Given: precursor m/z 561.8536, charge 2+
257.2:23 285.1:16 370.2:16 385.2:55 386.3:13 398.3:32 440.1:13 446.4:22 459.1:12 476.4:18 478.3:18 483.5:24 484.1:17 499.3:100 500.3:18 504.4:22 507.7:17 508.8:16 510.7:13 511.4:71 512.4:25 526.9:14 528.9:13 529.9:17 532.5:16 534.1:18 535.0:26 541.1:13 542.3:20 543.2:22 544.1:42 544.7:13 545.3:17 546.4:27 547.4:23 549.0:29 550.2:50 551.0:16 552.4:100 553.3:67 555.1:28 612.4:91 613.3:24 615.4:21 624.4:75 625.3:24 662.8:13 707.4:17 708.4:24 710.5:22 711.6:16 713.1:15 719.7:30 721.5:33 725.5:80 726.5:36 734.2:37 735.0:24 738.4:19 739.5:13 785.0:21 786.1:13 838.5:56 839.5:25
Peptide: GGGILLLNPIR (0.50); alternatively GGGILLLNPLR (0.50)
I/L variants: identical fragment masses.
Measured neutral mass: 1121.693 Da
Matched peaks, taking the likeliest candidate: 285.1 b4 | 385.2 y3 | 386.3 y3 iso1 | 398.3 b5 | 476.4 y8++ | 499.3 y4 | 500.3 y4 iso1 | 511.4 b6 | 512.4 b6 iso1 | 612.4 y5 | 613.3 y5 iso1 | 624.4 b7 | 625.3 b7 iso1 | 708.4 y6-NH3 | 721.5 b8-NH3 | 725.5 y6 | 726.5 y6 iso1 | 738.4 b8 | 838.5 y7 | 839.5 y7 iso1

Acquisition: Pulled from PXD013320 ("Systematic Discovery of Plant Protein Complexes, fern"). Organism: Ceratopteris richardii. Conditions of this sample: run type: fraction series; material: frond extract; extract: native extract, size exclusion chromatography. enzyme=trypsin. Measured on Orbitrap Fusion. Fragment tolerance: 0.5 m/z.